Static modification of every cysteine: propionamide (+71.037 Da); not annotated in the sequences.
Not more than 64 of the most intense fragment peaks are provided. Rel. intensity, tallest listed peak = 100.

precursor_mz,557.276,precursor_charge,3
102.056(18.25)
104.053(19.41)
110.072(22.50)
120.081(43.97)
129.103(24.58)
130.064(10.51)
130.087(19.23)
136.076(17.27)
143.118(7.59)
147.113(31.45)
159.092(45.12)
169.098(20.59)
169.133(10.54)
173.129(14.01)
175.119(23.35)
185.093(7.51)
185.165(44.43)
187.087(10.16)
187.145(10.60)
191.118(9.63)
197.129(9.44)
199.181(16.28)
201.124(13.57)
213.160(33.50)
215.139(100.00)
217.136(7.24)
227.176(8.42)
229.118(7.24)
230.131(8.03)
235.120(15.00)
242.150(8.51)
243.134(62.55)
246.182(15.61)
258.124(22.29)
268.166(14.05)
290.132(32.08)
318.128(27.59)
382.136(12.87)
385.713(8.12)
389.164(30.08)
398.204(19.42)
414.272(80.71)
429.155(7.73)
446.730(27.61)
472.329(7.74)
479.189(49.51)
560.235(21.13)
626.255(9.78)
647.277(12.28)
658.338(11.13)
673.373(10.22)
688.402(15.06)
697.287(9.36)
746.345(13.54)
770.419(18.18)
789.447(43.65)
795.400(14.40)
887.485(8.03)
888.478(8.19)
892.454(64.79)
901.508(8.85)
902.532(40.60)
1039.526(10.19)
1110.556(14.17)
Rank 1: LEMWAFPHEDPAVK
P(correct): 0.99
Modifications: none; Formula: C78H112N18O21S; Monoisotopic mass: 1668.7970 Da; Explained intensity: 64%; Bonds covered: 9 of 13; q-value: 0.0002; Neutral mass: 1668.806 Da
What each peak is:
102.056	immonium E
104.053	immonium M
110.072	immonium H
120.081	immonium F
129.103	y1-H2O
130.087	y1-NH3
147.113	y1
159.092	immonium W
169.098	int. PA
215.139	a2
230.131	int. WA-CO
235.120	int. PH
243.134	b2
246.182	y2
258.124	int. WA
268.166	int. PAV
290.132	int. MW-CO
318.128	int. MW
382.136	int. HED
389.164	int. MWA
398.204	y7²⁺
414.272	y4
446.730	y8²⁺
479.189	int. PHED
647.277	int. PHEDPA
658.338	y6
795.400	y7
892.454	y8
1039.526	y9
1110.556	y10

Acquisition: The digesting enzyme was trypsin. Acquired on Q Exactive.